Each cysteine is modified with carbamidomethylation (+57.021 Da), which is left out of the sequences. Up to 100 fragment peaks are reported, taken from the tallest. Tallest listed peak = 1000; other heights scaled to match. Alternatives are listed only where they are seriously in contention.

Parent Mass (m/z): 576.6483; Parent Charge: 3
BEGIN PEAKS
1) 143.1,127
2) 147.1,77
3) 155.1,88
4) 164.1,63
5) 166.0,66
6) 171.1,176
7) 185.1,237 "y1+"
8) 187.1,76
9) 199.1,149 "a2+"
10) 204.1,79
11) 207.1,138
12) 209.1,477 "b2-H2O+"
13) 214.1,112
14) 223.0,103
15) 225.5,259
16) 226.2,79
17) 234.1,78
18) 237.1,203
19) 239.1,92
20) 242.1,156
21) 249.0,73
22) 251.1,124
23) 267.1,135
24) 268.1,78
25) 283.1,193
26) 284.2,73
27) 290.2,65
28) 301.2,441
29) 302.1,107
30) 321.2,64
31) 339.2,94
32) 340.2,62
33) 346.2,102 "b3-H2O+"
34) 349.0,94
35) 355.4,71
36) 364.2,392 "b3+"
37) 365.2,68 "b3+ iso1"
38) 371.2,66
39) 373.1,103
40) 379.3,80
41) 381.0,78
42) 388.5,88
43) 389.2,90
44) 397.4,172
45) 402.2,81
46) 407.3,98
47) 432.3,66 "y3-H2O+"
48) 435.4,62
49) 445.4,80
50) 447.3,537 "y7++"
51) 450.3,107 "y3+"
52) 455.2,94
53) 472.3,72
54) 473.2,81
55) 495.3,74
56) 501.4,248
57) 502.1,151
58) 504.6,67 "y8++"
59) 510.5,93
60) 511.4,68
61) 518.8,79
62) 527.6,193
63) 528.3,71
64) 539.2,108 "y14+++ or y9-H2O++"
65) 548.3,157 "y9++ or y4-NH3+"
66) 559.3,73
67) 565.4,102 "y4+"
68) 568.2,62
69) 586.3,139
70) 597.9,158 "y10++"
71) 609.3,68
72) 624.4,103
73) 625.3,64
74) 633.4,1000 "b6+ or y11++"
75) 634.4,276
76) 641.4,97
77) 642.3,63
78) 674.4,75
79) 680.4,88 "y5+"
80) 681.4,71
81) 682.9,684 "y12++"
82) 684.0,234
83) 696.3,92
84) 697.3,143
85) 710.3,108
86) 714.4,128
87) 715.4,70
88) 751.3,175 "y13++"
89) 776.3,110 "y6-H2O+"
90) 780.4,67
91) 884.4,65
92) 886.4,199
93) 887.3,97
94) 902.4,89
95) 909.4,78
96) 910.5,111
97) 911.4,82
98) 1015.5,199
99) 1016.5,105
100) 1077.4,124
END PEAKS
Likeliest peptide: LLHVAVSDVNDDVR(+10.01)R(+10.01), very high, 99%
PTMs: a heavy SILAC label on R14 and a heavy SILAC label on R15 | Chemical formula: C60[13C]12H122N16[15N]8O24 | Calculated monoisotopic mass: 1726.9229 Da | Precursor error: +0.1 ppm | Matched intensity: 35% | Cleavages seen: 9 of 14 | Protein: 26S proteasome non-ATPase regulatory subunit 1 (PSMD1, Q99460) | Position in protein: 602-616 | Species: Homo sapiens | Precursor neutral mass: 1726.923 Da

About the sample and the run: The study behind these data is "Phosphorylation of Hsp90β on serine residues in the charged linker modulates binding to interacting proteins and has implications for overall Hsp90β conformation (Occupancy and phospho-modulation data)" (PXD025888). Sample from Homo sapiens. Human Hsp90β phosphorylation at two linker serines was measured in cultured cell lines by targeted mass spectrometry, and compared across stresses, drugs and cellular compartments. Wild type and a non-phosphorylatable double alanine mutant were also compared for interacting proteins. MS used: Orbitrap Fusion. Fragment m/z values are accurate only to about 0.5.